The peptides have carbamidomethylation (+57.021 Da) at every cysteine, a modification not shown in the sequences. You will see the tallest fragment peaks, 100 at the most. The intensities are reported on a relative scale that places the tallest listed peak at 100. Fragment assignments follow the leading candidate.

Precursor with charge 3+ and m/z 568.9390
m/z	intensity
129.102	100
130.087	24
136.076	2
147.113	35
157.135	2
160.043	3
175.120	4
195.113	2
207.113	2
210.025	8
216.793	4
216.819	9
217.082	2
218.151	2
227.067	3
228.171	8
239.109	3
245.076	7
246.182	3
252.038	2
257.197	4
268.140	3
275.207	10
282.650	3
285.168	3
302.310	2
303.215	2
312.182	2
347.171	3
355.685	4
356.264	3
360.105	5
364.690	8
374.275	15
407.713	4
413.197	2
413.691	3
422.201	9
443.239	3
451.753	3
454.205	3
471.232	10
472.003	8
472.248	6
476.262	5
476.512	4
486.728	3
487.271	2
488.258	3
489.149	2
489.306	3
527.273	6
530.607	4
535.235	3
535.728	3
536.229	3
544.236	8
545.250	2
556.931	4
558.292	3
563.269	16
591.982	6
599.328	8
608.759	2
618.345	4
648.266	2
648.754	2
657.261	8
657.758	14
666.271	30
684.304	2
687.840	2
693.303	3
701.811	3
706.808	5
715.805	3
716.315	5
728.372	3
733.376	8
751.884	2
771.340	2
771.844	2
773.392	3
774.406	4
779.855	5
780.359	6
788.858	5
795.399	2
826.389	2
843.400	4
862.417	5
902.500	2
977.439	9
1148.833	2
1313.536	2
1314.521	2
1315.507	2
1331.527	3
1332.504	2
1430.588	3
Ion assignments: y1 147.113 | y2 275.207 | y3 374.275 | y4 489.306 | y5 618.345 | y6 733.376 | y7 862.417 | y8 977.439 | b2 285.168 | b4 471.232 | b5 599.328 | b6 728.372 | b6^2 364.690 | b7 843.400 | b7^2 422.201 | b8^2 486.728 | b9^2 544.236 | b10^2 608.759 | b11 1331.527 | b11^2 666.271 | b12 1430.588 | b12^2 715.805 | b13^2 779.855 | y1-18 129.102 | y1-17 130.087 | y2-18 257.197 | y3-18 356.264 | y12-18^2 701.811 | y13-17^2 780.359 | b2-17 268.140 | b4-17 454.205 | b6-18^2 355.685 | b7-18^2 413.197 | b7-17^2 413.691 | b9-18^2 535.235 | b9-17^2 535.728 | b11-18 1313.536 | b11-17 1314.521 | b11-18^2 657.261 | b11-17^2 657.758 | b12-18^2 706.808 | b13-17^2 771.340 | a4 443.239 | precursor-17^3 563.269 | internal ED-28 217.082 | internal ED-18 227.067 | internal VK 228.171 | internal ED 245.076 | internal DED 360.105 | internal EDED 489.149 | b9-17^2 M+1 536.229 | b13-17^2 M+1 771.844
Top candidate: QRGEKEDEDEDVKK (secure)
Bond coverage: 11 of 13; From protein: A-kinase anchor protein 8 (AKAP8, O43823); Location: 356-369; Taxon: Homo sapiens; Observed mass: 1703.795 Da

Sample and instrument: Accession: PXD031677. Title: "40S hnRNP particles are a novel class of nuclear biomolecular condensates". Taxon: Homo sapiens. Digest: trypsin.